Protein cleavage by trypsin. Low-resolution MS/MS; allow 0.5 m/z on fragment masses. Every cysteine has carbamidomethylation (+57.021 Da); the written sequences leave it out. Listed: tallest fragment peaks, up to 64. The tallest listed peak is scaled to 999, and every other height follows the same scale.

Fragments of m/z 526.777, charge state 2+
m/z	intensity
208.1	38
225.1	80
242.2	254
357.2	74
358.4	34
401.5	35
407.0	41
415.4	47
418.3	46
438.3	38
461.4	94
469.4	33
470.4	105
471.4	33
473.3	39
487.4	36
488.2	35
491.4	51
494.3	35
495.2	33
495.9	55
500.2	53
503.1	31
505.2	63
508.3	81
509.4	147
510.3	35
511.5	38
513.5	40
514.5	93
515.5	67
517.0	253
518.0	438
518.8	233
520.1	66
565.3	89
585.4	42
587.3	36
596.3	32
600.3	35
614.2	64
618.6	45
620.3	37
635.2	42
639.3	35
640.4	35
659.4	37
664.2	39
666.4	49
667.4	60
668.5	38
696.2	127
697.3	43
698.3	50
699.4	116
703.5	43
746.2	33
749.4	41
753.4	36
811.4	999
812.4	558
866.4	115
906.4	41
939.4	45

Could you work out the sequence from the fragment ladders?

In neutral form, the 2+ precursor at m/z 526.777 has a mass of 1051.539 Da.

y series, C-terminal end first, starting from the mass of water plus a proton (19.018):
y ion 418.3: +399.3 = an unassigned stretch
y ion 565.3: +147.0 = F
y ion 696.2: +130.9 = M
y ion 811.4: +115.2 = D
y ion 939.4: +128.0 = K/Q
How far from the last y ion to MH+? 113.1 = L/I

Series: b; read from: N-terminus; start: a proton (1.007):
b2 242.2: +241.2 = a gap that fits K/Q + L/I (order open)
b3 357.2: +115.0 = D
b5 635.2: +278.0 = a gap that fits D + Y, or F + M, or M + M(+15.99) (order open)
b ion 906.4: +271.2 = a gap that fits D + R (order open)
MH+ minus water minus the last b ion: 128.1 = K/Q

Combined: L(K/Q)DMF{271.2}(K/Q). These steps give only the mass of each gap. I and L are not distinguished.

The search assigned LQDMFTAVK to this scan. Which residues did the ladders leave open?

- TAV: calculated 271.153, observed 271.2
Whole peptide: calculated 1051.537 Da, measured 1051.539.

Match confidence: 0.99
Annotated peaks: 225.1: b2-NH3, 242.2: b2, 357.2: b3, 418.3: y4, 461.4: y8-H2O++, 470.4: y8++ or b4-H2O, 518.0: parent-H2O++, 565.3: y5, 635.2: b5, 696.2: y6, 697.3: y6 13C, 811.4: y7, 812.4: y7 13C, 906.4: b8, 939.4: y8